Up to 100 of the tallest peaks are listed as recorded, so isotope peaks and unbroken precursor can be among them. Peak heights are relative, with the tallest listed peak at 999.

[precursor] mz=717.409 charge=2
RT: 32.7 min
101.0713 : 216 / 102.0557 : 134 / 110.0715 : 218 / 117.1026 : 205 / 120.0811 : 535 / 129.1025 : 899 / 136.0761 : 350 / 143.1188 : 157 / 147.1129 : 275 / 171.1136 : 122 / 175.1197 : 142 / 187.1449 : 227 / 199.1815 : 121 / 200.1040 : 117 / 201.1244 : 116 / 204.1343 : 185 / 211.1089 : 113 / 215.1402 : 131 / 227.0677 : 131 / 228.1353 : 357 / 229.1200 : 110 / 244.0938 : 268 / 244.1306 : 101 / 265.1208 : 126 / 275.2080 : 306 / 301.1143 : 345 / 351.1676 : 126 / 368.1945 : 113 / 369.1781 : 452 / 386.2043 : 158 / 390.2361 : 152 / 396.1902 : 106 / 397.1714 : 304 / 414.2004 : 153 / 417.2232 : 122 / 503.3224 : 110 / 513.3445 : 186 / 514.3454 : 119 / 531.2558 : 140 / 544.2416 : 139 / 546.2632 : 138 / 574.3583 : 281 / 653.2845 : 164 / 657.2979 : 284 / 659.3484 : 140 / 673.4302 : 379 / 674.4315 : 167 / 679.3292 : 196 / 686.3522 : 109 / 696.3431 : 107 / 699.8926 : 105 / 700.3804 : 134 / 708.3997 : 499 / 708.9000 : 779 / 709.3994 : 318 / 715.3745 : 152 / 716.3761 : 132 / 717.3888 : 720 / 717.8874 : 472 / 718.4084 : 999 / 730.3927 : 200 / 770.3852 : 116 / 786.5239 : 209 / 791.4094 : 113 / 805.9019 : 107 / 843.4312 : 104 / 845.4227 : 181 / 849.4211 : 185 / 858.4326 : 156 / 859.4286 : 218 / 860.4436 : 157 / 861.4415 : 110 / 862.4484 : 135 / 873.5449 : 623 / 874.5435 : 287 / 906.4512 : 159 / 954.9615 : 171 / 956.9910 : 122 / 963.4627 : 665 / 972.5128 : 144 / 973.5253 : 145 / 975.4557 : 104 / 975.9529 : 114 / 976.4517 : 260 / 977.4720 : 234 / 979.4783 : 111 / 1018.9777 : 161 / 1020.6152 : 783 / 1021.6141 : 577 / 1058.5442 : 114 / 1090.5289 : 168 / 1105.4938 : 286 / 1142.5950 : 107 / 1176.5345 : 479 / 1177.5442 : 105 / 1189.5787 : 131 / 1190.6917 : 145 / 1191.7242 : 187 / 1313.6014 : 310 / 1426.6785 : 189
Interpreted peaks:
- a1, 101.0713
- imm F, 120.0811
- y1-H2O, 129.1025
- y1, 147.1129
- b2-NH3, 227.0677
- b2, 244.0938
- y2, 275.2080
- b3, 301.1143
- a4, 386.2043
- y3, 390.2361
- b4-H2O, 396.1902
- b4-NH3, 397.1714
- b4, 414.2004
- y4, 503.3224
- b5-NH3, 544.2416
- y5, 574.3583
- y6, 673.4302
- y6 isotope, 674.4315
- prec-H2O 2+, 708.3997
- prec-NH3 2+, 708.9000
- prec-NH3 2+ isotope, 709.3994
- y7, 786.5239
- b8-NH3, 843.4312
- b8, 860.4436
- b8 isotope, 861.4415
- y8, 873.5449
- y8 isotope, 874.5435
- y9, 1020.6152
- y9 isotope, 1021.6141
- b11-NH3, 1142.5950
Candidate: QDGIFSIVALDKK 99%
Modifications: none | Formula: C65H108N16O20 | Calculated mass: 1432.7926 Da | Share of listed intensity explained: 40% | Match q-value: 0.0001 | Observed mass: 1432.803 Da | Order not shown by the fragments: Q1-D2
Probable second peptide in the scan: VQNNSAILHAEMDALENAGR, 3+, precursor 718.35. Ions: y1 175.1197, b2 228.1353, y4 417.2232, y5 546.2632, y6 659.3484, y9 976.4517, y10 1105.4938, y11 1176.5345, y12 1313.6014, y13 1426.6785

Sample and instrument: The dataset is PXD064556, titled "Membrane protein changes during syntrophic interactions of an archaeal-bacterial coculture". Organisms in this study: Nitratidesulfovibrio vulgaris str. Hildenborough and Methanococcus maripaludis S2. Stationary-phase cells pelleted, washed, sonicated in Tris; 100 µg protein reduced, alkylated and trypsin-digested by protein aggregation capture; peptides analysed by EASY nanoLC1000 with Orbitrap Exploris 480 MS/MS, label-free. Recorded for this sample: treatment: monoculture; material: whole cells; medium: CCMA medium, anaerobic, 37 °C; time: stationary phase. The digest was prepared with trypsin. Instrument: Orbitrap Exploris 480 (fragmentation by HCD).